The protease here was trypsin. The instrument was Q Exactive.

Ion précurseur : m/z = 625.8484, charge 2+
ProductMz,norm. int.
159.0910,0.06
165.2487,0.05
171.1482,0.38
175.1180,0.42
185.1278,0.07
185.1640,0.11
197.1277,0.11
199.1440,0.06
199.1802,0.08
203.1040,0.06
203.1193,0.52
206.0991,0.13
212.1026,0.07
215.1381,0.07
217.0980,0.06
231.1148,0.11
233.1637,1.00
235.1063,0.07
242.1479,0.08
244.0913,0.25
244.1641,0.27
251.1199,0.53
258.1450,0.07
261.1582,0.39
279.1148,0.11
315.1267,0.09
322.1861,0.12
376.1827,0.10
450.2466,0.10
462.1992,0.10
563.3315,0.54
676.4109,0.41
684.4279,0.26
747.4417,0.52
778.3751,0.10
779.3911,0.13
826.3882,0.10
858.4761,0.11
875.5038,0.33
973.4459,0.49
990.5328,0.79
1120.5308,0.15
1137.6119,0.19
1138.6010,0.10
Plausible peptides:
#1 LFDQAIIQFR (prob. 0.99)
Modified residues: none
Mass error: +0.3 ppm
Share of listed intensity explained: 57%
Cleavages seen: 9 of 9
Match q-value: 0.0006
Stretches of unproven order: none
Assigned peaks:
* 175.1180 = y1
* 185.1278 = internal AI
* 233.1637 = a2
* 242.1479 = internal IQ
* 244.0913 = internal DQ
* 261.1582 = b2
* 315.1267 = internal DQA
* 322.1861 = y2
* 376.1827 = b3
* 450.2466 = y3
* 462.1992 = internal FDQA
* 563.3315 = y4
* 676.4109 = y5
* 747.4417 = y6
* 858.4761 = y7-NH3
* 875.5038 = y7
* 990.5328 = y8
* 1137.6119 = y9